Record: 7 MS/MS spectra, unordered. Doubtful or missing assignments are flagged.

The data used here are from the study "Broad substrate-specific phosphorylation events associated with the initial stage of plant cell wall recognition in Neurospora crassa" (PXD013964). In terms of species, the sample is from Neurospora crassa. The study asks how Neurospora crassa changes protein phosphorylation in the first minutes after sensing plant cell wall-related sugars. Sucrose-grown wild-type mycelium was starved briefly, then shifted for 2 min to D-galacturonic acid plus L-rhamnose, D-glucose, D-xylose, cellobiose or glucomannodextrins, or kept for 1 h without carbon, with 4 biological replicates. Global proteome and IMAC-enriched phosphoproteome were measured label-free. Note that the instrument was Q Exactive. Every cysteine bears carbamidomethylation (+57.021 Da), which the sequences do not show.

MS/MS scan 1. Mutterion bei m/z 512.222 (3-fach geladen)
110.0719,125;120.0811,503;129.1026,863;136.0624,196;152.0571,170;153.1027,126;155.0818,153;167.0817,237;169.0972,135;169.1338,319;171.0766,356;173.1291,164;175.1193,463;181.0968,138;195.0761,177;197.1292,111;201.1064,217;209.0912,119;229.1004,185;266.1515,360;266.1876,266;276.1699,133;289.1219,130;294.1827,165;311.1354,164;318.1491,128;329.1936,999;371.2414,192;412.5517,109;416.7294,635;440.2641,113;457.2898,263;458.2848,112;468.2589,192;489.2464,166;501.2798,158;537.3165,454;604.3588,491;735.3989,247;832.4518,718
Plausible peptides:
1. S[+79.9663]TAS[+79.9663]PVPMFKPGR [70%]
2. ST[+79.9663]AS[+79.9663]PVPMFKPGR [25%]
Localization is not certain.
Neutral mass: 1533.644 Da
Fragment matches, assuming the first:
329.19 → y3
832.45 → y7
416.73 → y7²⁺
120.08 → F immonium
604.36 → y5
175.12 → y1
171.08 → b2-H3PO4
169.13 → PV-CO internal
457.29 → y4
735.40 → y6
201.11 → PM-CO internal
229.10 → PM internal
294.18 → PVP internal
155.08 → PG internal
276.17 → FK internal
440.26 → y4-NH3
458.28 → y4 M+1
197.13 → PV internal

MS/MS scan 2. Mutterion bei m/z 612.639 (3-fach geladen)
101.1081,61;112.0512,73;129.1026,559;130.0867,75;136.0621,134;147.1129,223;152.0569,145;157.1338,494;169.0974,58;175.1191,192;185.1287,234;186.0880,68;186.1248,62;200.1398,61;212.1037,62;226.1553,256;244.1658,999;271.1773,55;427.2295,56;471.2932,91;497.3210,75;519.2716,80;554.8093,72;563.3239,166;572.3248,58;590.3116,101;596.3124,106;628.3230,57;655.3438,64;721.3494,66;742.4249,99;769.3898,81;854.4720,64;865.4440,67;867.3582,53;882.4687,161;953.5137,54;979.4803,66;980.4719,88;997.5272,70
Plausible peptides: no peptide assigned
Neutral mass: 1834.895 Da

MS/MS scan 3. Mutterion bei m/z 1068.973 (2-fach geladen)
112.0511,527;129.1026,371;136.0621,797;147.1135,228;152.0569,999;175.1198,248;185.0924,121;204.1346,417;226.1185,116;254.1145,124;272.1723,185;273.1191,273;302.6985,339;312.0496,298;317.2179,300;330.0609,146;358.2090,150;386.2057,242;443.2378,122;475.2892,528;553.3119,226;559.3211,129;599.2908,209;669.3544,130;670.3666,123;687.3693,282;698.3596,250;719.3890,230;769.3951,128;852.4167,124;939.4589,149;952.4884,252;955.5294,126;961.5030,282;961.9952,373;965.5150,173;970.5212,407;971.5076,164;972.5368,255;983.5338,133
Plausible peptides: none found
Neutral mass: 2135.931 Da

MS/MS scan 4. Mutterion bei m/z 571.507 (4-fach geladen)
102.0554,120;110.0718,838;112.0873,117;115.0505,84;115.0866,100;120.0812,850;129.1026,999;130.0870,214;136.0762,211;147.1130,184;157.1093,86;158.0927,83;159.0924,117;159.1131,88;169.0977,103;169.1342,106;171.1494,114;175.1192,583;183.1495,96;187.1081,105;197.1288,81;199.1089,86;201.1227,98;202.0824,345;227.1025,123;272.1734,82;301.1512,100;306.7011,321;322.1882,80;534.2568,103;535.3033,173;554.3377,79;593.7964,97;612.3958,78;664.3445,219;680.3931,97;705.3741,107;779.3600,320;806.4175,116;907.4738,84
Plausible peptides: unassigned
Neutral mass: 2281.999 Da

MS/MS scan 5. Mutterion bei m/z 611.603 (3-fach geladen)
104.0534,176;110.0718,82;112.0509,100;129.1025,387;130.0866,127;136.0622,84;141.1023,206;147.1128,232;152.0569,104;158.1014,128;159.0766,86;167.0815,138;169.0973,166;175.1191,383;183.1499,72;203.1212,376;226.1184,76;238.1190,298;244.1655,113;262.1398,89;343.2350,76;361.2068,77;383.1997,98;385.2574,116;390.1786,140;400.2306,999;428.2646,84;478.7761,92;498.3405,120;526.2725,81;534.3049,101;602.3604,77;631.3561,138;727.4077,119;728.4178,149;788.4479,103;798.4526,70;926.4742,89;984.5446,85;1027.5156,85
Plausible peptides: no confident match
Neutral mass: 1831.787 Da

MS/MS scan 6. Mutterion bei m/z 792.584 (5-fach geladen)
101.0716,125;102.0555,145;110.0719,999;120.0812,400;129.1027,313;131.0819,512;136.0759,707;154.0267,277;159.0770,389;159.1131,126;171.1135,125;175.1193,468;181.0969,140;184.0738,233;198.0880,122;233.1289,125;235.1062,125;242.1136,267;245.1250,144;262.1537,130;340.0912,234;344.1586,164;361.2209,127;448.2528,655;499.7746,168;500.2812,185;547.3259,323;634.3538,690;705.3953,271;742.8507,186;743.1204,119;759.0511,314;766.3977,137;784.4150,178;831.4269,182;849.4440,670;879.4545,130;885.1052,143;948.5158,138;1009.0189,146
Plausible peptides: unidentified
Neutral mass: 3957.884 Da

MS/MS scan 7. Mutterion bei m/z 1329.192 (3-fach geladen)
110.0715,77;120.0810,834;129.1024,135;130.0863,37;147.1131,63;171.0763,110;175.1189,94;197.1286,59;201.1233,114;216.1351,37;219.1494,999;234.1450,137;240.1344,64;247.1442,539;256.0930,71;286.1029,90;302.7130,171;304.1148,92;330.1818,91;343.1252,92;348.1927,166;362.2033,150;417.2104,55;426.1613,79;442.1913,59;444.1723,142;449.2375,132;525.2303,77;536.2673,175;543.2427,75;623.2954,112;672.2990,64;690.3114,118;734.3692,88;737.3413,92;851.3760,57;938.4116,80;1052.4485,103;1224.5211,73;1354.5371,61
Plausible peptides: no reliable match
Neutral mass: 3984.554 Da